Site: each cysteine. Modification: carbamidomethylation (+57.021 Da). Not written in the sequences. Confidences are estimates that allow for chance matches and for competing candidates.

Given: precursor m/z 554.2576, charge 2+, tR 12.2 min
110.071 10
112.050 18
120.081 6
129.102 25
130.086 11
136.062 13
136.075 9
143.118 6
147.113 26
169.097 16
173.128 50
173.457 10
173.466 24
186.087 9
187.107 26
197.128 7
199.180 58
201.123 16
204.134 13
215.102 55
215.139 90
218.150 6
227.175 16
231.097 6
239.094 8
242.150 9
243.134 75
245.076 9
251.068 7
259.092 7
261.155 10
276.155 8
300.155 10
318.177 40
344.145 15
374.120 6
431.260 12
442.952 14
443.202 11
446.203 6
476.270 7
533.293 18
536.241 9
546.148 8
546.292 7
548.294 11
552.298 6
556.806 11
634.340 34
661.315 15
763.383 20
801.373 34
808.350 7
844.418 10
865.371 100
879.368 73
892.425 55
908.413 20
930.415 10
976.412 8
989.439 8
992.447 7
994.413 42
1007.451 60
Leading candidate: IEGM[Oxidation]DDLGGGK
Estimated confidence: 0.70
Close rivals: IEGM[Oxidation]DDIGGGK, probability 0.20
These differ only by I and L, which have the same mass.
Fragment assignments for the leading candidate:
| m/z | ion |
|---|---|
| 129.10 | y(1)-H2O |
| 130.09 | y(1)-NH3 |
| 147.11 | y(1) |
| 187.11 | y(2)-NH3 |
| 204.13 | y(2) |
| 215.14 | a(2) |
| 243.13 | b(2) |
| 261.16 | y(3) |
| 300.16 | b(3) |
| 318.18 | y(4) |
| 344.15 | internal DDL |
| 431.26 | y(5) |
| 546.29 | y(6) |
| 661.32 | y(7) |
| 801.37 | y(9)-CH4SO |
| 808.35 | y(8) |
| 865.37 | y(9) |
| 930.42 | y(10)-CH4SO |
| 976.41 | y(10)-H2O |
| 994.41 | y(10) |

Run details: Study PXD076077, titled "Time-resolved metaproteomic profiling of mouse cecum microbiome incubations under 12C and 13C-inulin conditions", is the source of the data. The sample was digested using trypsin. Peptides were fragmented with HCD and the spectra were recorded on Orbitrap Fusion.